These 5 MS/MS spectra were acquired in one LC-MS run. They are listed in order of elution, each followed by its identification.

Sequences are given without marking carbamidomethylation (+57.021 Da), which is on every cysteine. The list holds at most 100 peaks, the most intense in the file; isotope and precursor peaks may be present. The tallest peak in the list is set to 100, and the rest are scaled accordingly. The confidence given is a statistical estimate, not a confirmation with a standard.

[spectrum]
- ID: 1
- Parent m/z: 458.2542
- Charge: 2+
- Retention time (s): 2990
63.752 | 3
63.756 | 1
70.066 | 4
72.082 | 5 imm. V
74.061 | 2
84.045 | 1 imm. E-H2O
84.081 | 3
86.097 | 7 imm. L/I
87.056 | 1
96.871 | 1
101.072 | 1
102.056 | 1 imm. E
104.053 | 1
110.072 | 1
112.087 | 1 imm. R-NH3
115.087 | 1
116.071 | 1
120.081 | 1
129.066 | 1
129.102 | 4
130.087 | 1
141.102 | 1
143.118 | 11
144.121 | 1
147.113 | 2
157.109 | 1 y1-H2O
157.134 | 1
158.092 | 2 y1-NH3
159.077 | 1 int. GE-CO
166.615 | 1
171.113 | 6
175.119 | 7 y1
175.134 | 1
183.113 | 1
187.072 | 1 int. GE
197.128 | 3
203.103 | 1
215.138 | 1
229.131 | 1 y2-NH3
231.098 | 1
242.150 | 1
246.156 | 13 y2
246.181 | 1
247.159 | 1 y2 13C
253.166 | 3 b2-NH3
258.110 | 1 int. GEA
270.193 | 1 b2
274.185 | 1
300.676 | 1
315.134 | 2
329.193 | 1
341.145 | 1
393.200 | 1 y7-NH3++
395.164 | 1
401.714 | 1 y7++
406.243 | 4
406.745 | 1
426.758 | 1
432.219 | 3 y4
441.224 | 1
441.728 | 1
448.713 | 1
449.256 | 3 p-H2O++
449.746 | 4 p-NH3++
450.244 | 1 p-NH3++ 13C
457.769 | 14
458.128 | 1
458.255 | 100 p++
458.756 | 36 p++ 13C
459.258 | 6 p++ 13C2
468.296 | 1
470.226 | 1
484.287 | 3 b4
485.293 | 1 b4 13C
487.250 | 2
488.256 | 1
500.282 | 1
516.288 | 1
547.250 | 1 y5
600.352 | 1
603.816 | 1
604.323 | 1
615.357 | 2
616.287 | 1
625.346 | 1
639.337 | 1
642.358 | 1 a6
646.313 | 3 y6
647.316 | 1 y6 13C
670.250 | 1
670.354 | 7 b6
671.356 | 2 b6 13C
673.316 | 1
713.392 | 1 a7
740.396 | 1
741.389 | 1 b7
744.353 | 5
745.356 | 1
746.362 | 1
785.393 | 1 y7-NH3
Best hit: IRVDGEAR
How sure: confident
Explained intensity: 69%
Neutral mass: 914.494 Da
Order taken from the database: G5-E6

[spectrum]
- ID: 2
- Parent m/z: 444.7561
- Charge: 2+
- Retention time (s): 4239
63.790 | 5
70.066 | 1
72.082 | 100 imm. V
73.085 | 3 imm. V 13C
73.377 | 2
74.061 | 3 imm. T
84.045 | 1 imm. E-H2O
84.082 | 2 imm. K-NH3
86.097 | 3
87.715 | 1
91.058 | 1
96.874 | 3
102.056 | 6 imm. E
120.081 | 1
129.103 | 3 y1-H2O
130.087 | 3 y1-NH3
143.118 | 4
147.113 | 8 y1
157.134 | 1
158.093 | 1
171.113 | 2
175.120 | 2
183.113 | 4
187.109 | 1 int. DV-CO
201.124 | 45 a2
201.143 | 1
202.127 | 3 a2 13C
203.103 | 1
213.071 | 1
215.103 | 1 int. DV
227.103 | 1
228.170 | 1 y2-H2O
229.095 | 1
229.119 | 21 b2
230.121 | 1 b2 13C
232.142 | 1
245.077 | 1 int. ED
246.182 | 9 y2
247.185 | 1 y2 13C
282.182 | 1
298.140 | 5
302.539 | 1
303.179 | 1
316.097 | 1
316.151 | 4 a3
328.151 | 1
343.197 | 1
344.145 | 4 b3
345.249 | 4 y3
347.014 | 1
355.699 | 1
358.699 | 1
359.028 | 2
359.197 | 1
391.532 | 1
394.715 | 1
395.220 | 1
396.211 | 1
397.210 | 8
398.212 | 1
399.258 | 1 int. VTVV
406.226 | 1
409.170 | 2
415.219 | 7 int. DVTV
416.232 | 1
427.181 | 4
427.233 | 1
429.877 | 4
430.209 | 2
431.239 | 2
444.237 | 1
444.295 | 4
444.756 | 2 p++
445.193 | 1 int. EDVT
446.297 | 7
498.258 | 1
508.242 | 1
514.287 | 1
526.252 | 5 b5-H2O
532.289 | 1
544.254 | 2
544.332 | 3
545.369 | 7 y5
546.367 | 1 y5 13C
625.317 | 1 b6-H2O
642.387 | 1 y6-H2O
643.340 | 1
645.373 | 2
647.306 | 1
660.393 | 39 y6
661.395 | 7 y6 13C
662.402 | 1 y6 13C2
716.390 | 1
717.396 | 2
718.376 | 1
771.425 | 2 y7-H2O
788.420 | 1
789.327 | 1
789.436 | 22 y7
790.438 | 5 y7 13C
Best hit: VEDVTVVK
How sure: confident
Explained intensity: 76%
Neutral mass: 887.498 Da
Order taken from the database: V4-T5

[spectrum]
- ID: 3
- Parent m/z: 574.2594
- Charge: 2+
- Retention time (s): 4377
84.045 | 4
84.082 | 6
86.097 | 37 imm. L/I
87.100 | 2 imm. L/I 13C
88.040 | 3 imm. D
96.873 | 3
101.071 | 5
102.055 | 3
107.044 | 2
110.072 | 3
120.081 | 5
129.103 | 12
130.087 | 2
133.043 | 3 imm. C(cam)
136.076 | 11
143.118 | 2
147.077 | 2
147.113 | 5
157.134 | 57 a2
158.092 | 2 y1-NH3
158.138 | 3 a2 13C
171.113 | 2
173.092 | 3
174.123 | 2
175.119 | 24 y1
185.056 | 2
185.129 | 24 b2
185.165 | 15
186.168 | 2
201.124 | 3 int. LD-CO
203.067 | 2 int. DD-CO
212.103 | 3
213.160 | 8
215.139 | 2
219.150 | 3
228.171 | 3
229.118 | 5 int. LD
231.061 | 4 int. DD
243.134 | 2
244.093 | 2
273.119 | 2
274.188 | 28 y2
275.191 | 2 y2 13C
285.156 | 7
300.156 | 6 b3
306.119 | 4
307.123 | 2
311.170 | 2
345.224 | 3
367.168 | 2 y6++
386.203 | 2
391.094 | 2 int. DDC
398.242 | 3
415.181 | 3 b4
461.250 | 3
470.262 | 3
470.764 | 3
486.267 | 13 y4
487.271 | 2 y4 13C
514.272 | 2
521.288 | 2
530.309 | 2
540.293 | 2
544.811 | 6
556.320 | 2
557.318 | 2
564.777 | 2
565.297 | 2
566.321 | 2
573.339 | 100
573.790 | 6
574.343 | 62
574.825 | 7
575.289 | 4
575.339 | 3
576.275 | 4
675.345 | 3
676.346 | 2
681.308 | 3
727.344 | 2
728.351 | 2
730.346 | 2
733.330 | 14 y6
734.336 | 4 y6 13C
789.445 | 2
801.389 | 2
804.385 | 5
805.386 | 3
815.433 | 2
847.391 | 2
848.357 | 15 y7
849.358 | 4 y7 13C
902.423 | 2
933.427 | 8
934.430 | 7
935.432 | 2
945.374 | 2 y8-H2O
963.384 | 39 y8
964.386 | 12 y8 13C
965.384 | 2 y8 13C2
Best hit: ALDDCSPDVR
How sure: confident
Explained intensity: 44%
Neutral mass: 1146.504 Da
Order taken from the database: A1-L2, C5-S6, P7-D8

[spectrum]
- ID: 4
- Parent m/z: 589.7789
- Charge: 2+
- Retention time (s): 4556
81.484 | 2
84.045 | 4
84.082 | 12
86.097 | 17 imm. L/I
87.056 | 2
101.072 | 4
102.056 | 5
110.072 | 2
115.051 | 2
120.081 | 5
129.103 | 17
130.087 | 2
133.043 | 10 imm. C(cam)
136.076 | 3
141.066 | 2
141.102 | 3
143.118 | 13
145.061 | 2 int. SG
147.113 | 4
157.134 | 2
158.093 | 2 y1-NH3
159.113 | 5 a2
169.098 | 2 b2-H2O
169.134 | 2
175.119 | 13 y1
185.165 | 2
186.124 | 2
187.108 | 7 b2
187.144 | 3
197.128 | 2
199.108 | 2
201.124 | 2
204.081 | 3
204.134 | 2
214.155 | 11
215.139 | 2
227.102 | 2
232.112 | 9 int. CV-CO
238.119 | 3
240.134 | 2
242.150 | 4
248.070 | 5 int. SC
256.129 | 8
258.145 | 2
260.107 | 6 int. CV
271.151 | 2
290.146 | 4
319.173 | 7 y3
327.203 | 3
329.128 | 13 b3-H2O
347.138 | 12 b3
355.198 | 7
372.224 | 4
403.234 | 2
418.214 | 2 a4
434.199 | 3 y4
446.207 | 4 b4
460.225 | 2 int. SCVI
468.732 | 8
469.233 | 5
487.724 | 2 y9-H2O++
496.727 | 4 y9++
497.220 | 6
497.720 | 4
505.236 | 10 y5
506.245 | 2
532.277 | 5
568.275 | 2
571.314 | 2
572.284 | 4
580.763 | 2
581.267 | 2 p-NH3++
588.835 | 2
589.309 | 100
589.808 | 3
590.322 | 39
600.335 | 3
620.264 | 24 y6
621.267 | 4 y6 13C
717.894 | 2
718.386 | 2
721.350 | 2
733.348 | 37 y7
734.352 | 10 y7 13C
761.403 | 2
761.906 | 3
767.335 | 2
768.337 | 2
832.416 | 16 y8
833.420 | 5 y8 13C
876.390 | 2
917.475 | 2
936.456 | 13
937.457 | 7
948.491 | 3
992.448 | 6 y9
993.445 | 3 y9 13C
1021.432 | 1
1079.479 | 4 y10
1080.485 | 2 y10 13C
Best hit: VSCVIDADSGR
How sure: confident
Explained intensity: 39%
Neutral mass: 1177.543 Da
Order taken from the database: S9-G10

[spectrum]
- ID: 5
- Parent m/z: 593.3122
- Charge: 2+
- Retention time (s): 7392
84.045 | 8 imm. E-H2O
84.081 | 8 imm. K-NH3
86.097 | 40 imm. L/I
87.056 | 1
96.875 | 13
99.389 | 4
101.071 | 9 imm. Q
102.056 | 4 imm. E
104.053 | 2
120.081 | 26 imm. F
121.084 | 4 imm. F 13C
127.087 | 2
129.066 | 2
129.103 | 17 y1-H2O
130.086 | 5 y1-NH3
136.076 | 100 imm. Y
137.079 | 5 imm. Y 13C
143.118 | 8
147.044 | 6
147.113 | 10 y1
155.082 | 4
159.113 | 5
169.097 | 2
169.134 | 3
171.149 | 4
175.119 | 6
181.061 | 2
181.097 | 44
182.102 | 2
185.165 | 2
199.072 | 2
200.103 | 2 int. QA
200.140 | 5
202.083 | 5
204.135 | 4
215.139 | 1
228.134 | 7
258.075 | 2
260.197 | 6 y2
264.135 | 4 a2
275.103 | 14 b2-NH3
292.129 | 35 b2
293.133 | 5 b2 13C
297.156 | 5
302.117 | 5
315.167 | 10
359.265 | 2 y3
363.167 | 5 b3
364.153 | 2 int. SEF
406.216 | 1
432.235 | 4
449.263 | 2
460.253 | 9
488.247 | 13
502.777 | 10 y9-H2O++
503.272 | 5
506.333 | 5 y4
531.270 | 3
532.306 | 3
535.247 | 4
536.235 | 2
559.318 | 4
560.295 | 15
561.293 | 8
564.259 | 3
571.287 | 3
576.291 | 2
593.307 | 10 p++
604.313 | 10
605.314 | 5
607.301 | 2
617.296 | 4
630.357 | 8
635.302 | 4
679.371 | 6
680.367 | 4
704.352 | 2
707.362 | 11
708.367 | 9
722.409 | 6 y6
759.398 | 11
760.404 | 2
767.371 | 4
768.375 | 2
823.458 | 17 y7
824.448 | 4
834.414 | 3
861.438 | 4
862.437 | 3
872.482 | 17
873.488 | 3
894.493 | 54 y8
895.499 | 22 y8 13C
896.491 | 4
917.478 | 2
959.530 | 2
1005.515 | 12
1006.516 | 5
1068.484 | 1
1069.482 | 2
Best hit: YQATSEFVIK
How sure: confident
Explained intensity: 53%
Neutral mass: 1184.610 Da
Order taken from the database: Y1-Q2, S5-E6
Likely interfering peptide: NSILEAVPTSR, 2+, precursor 593.83. Ions: 175.119 -> y1 | 202.083 -> b2 | 315.167 -> b3 | 460.253 -> y4 | 559.318 -> y5 | 630.357 -> y6 | 759.398 -> y7 | 824.448 -> b8 | 872.482 -> y8

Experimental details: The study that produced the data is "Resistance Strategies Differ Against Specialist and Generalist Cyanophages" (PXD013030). The study examines how naturally resistant marine Synechococcus cyanobacteria resist infection by specialist and generalist cyanophages, and whether resistance acts outside the cell (blocking entry) or inside it (arrest during infection). Proteomics was run on cyanobacterial cultures infected with cyanophages, plus an uninfected culture. Sample conditions: organism: Synechococcus; treatment: cyanophage infection. Digestion: trypsin. Fragmentation by HCD; spectra measured on Q Exactive.